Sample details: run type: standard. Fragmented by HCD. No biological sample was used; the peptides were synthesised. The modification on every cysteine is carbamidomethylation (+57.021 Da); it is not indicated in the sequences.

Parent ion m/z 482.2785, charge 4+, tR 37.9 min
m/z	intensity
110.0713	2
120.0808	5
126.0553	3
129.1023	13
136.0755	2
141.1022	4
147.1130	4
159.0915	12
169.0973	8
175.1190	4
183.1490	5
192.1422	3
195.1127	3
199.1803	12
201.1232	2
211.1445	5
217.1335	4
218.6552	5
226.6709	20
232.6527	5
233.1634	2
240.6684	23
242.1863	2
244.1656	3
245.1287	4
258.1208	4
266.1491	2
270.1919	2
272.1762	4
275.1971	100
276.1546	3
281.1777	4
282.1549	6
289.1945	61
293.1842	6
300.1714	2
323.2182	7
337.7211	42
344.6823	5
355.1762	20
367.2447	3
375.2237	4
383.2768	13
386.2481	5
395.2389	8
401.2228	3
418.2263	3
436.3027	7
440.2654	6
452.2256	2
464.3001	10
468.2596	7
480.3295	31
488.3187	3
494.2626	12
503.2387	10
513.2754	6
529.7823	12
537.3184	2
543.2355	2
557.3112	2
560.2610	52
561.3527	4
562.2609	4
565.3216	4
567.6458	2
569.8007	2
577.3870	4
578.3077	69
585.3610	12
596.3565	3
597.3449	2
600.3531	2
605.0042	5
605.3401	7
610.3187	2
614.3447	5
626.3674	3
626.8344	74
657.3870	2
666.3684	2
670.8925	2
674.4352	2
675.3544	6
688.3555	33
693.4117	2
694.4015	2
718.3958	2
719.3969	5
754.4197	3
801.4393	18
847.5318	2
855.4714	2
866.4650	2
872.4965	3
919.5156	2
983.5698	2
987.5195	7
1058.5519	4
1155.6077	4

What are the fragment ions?
- y1+ +R, 175.1190
- y4+ +PAC, 503.2387
- y5+ +G, 560.2610
- y6+ +K, 688.3555
- y6++, 344.6823
- y7+ +L, 801.4393
- y7++, 401.2228
- y8+ +W, 987.5195
- y8++, 494.2626
- y9+ +A, 1058.5519
- y9++, 529.7823
- y10+ +P, 1155.6077
- y10++, 578.3077
- y11++ +P, 626.8344
- y11+++, 418.2263
- y12++ +P, 675.3544
- y16+++, 605.0042
- b3+ +LLR, 383.2768
- b3++, 192.1422
- b4+ +P, 480.3295
- b4++, 240.6684
- b5+ +P, 577.3870
- b5++, 289.1945
- b6+ +P, 674.4352
- b6++, 337.7211
- b7++ +P, 386.2481
- y5-NH3+, 543.2355
- y10-NH3++, 569.8007
- a2+, 199.1803
- int(PA-CO), 141.1022
- int(PA), 169.0973
- int(PP), 195.1127
- int(LK), 242.1863
- int(PPA), 266.1491
- int(LR), 270.1919
- int(WL-CO), 272.1762
- int(WL), 300.1714
- int(PAW), 355.1762
- int(LRP), 367.2447
- int(PPAW), 452.2256
- int(LRPP), 464.3001
- int(PAWL), 468.2596
- int(PPPPPA), 557.3112
- int(PAWLK), 596.3565
- int(PPAWLK), 693.4117
- immonium W, 159.0915
- y16+++ isotope, 605.3401

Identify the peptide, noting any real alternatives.
LLRPPPPPAWLKGPACR
Est. probability: 99%
Lower-ranked matches: none found

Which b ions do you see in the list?
b3, b4, b5, b6 and b7.

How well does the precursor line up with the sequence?
Theoretical m/z 482.2778; mass error +1.4 ppm.

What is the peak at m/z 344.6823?
That's y6++ at m/z 344.6823, in other words the last 6 residues (KGPACR), charge 2+.

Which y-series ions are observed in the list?
y1, y4, y5, y6, y7, y8, y9, y10, y11, y12 and y16.